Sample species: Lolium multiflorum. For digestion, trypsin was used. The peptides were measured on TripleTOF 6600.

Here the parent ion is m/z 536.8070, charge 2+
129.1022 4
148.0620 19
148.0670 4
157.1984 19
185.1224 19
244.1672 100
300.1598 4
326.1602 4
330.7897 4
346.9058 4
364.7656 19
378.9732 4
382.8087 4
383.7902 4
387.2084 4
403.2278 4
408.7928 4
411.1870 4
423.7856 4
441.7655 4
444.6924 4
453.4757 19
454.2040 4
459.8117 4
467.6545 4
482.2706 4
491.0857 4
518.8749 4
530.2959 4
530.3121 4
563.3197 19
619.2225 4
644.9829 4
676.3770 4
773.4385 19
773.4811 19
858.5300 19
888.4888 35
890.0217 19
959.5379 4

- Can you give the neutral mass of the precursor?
  That works out to 1071.599 Da: (m/z − 1.00728) × 2.

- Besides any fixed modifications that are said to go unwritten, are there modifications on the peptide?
  No, none.

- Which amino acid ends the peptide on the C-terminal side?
  That is lysine (K).

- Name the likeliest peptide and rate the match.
  LADPLGYVPK
Estimated probability: 99%
Lower-ranked matches: nothing close

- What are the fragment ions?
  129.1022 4 y1-H2O
148.0620 19 ?
148.0670 4 ?
157.1984 19 ?
185.1224 19 b2
244.1672 100 y2
300.1598 4 b3
326.1602 4 ?
330.7897 4 ?
346.9058 4 ?
364.7656 19 ?
378.9732 4 ?
382.8087 4 ?
383.7902 4 ?
387.2084 4 ?
403.2278 4 ?
408.7928 4 ?
411.1870 4 ?
423.7856 4 ?
441.7655 4 ?
444.6924 4 ?
453.4757 19 ?
454.2040 4 ?
459.8117 4 ?
467.6545 4 ?
482.2706 4 ?
491.0857 4 ?
518.8749 4 ?
530.2959 4 internal-PLGYV
530.3121 4 ?
563.3197 19 y5
619.2225 4 ?
644.9829 4 ?
676.3770 4 y6
773.4385 19 y7
773.4811 19 ?
858.5300 19 ?
888.4888 35 y8
890.0217 19 ?
959.5379 4 y9

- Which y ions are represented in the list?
  y2, y5, y6, y7, y8 and y9.